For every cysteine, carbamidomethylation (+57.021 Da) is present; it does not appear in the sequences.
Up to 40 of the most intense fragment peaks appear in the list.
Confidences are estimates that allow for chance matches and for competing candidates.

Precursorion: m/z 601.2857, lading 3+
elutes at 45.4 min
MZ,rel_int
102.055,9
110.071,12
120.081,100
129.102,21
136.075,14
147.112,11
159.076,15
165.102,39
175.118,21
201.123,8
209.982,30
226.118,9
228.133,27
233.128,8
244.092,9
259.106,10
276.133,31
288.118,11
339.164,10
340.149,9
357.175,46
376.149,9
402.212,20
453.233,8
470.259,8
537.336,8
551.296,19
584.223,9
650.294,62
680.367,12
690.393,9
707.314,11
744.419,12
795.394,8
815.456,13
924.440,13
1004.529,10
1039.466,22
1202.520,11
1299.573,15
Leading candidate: FQLNPYDEDKFTER (confidence 0.99)
Formula: C81H116N20O27; Monoisotopic mass: 1800.8319 Da; Backbone bonds with an ion: 9 of 13; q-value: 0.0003
Fragment assignments:
102.055,imm E
120.081,imm F
136.075,imm Y
175.118,y1+
228.133,int. LN
259.106,b2-NH3+
276.133,b2+
376.149,int. PYD
650.294,y10++
680.367,y5+
707.314,y11++
795.394,y6+
924.440,y7+
1039.466,y8+
1202.520,y9+
1299.573,y10+

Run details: Sample species: Actinia fragacea. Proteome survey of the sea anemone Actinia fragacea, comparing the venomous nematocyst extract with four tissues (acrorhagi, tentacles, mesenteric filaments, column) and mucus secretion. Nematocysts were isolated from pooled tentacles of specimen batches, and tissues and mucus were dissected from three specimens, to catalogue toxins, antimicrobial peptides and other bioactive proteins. Protease for the digest: trypsin. Mass spectrometer used: Q Exactive HF.